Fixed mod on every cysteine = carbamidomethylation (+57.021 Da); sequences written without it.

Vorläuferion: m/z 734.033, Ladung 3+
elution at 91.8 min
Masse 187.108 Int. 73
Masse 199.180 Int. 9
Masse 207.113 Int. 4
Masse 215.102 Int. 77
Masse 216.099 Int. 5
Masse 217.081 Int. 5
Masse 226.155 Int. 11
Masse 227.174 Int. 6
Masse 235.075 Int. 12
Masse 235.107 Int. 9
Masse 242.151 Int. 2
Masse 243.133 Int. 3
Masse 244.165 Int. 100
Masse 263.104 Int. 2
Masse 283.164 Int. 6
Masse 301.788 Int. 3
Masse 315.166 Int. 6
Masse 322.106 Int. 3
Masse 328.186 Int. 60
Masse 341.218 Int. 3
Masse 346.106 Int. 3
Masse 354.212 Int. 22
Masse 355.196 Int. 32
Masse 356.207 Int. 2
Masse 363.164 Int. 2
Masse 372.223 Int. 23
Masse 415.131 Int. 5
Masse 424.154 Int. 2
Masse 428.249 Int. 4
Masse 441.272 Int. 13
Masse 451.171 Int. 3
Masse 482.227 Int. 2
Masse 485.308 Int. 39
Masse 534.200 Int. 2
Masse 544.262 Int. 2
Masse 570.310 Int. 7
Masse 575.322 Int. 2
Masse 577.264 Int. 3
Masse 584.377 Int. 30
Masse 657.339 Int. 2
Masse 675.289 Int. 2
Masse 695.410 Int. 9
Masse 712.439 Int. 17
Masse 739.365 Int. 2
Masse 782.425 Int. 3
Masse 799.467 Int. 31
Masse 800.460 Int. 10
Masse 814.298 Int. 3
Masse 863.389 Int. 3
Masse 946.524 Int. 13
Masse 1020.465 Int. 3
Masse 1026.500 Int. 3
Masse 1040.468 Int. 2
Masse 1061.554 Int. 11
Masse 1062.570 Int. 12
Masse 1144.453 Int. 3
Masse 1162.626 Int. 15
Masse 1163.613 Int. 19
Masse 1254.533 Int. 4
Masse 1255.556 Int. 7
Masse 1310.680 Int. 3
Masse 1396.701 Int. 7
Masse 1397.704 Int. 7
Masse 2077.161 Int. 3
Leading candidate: DVLLESM(ox)SFTDFSQVIQPK (0.99)
Formula: C98H154N22O33S | Monoisotopic mass: 2199.0769 Da | Cleavages seen: 15 of 18 | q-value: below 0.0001
Peak labels: 187.108 -> a2, 199.180 -> LL-CO internal, 207.113 -> SF-CO internal, 215.102 -> b2, 216.099 -> SQ internal, 217.081 -> ES internal, 226.155 -> y2-H2O, 227.174 -> LL internal, 235.075 -> SM(ox) internal, 235.107 -> SF internal, 242.151 -> IQ internal, 243.133 -> LE internal, 244.165 -> y2, 263.104 -> DF internal, 315.166 -> SQV internal, 322.106 -> SM(ox)S internal, 328.186 -> b3, 341.218 -> QVI internal, 354.212 -> y3-H2O, 355.196 -> y3-NH3, 363.164 -> FSQ internal, 372.223 -> y3, 428.249 -> SQVI internal, 441.272 -> b4, 485.308 -> y4, 570.310 -> b5, 584.377 -> y5, 657.339 -> b6, 695.410 -> y6-NH3, 712.439 -> y6, 782.425 -> y7-NH3, 799.467 -> y7, 946.524 -> y8, 1020.465 -> b9-H2O, 1061.554 -> y9, 1162.626 -> y10, 1254.533 -> b11, 1396.701 -> y12, 1397.704 -> y12+i

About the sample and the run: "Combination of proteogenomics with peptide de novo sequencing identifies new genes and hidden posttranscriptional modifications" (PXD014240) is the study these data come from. The specimen is from Sordaria macrospora. Sample conditions: strain: R19027 (wild type); genotype: wild type; genome: PRJNA391581; material: mycelium; time: 7 days; medium: BMM liquid medium; method: trypsin digestion, pH 8. For digestion, trypsin was used.